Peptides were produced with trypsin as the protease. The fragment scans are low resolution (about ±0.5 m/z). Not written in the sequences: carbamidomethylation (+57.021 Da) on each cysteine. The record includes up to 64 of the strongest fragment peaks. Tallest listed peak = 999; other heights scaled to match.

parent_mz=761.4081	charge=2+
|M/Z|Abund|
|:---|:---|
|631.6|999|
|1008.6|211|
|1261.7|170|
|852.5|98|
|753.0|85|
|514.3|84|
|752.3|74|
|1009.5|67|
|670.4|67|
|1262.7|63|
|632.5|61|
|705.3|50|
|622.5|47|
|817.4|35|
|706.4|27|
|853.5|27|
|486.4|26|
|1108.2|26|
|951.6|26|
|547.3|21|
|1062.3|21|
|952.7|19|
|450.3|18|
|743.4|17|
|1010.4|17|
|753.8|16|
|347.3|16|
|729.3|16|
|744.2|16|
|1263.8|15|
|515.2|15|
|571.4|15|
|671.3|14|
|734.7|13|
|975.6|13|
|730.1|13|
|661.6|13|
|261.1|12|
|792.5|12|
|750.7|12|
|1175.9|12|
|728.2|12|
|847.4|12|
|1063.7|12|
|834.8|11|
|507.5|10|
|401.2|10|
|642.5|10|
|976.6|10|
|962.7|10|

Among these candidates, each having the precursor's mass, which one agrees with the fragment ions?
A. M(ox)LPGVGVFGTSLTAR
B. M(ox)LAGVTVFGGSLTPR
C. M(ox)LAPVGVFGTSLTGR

A, sequence M(ox)LPGVGVFGTSLTAR. Compare the matched b and y ions: 16 for A, 5 for B and 4 for C.

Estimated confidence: very strong, 99%
Fragment annotation:
y5: 547.3
y7: 705.3
y8: 852.5
y9: 951.6
y10: 1008.6
y13: 1261.7
y13 2+: 631.6
b5: 514.3
b7: 670.4
b8: 817.4
y13-H2O 2+: 622.5
a5: 486.4
parent-H2O 2+: 752.3
b5 isotope: 515.2
b7 isotope: 671.3
y7 isotope: 706.4
y8 isotope: 853.5
y9 isotope: 952.7
y10 isotope: 1009.5
y13 isotope: 1262.7